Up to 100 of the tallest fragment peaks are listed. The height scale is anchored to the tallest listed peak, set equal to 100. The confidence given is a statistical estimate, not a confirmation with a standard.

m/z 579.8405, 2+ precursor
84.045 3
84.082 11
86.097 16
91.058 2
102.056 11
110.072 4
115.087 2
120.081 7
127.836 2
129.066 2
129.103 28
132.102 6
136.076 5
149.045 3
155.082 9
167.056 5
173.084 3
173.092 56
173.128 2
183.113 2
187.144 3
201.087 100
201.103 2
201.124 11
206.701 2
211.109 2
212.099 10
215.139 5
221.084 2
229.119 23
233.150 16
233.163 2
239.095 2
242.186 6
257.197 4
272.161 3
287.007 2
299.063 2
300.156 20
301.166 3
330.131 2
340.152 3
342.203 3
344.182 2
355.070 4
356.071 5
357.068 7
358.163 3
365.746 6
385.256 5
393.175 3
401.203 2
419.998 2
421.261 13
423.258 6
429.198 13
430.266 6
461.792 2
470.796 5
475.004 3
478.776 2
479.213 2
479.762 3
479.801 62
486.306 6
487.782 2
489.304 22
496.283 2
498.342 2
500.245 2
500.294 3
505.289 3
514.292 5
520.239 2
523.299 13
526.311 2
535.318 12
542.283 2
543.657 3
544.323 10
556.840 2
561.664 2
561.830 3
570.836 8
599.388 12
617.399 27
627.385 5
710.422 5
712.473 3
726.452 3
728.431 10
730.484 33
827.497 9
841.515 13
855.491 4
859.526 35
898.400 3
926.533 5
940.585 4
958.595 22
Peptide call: AEVELKKGATL [very high, 99%]
Modifications: none
Molecular formula: C51H91N13O17
Mass error: +0.7 ppm
Intensity explained: 75%
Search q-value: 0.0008
From protein: Pyruvate kinase PKM (PKM, P14618)
Location: 130-140
Protein's organism: Homo sapiens
Measured neutral mass: 1157.666 Da
Residues the ladder does not order: K7-G8
Annotation: y1 = 132.102; y2 = 233.150; y5 = 489.304; y6 = 617.399; y7 = 730.484; y7++ = 365.746; y8 = 859.526; y8++ = 430.266; y9 = 958.595; y9++ = 479.801; y10++ = 544.323; b2 = 201.087; b3 = 300.156; b4 = 429.198; b5 = 542.283; b8 = 855.491; b9 = 926.533; b10++ = 514.292; y2-H2O = 215.139; y6-H2O = 599.388; y7-H2O = 712.473; y8-H2O = 841.515; y8-H2O++ = 421.261; y9-H2O = 940.585; y9-H2O++ = 470.796; y10-H2O++ = 535.318; b10-H2O++ = 505.289; a2 = 173.092; a3 = 272.161; a4 = 401.203; a8 = 827.497; prec-H2O++ = 570.836; internal-GA = 129.066; internal-EV-CO = 201.124; internal-EV-H2O = 211.109; internal-EV = 229.119; internal-LK = 242.186; internal-KK = 257.197; internal-EVE-H2O = 340.152; internal-VEL = 342.203; internal-EVE = 358.163; internal-KKGA = 385.256; imm E-H2O = 84.045; imm K-NH3 = 84.082; imm L/I = 86.097; imm E = 102.056

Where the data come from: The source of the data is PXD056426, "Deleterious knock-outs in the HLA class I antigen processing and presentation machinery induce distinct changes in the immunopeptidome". The analysed material came from Homo sapiens. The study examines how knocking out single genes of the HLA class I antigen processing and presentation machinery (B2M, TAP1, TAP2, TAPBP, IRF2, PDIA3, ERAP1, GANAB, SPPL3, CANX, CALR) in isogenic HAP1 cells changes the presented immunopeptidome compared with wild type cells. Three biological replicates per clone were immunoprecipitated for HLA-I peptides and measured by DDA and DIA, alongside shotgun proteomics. Experimental condition: strain: HAP1; material: cultured cells; extract: HLA class I immunopeptides (W6/32 immunoprecipitation). Prep note: protease digestion skipped. These are HCD spectra acquired on Q Exactive HF.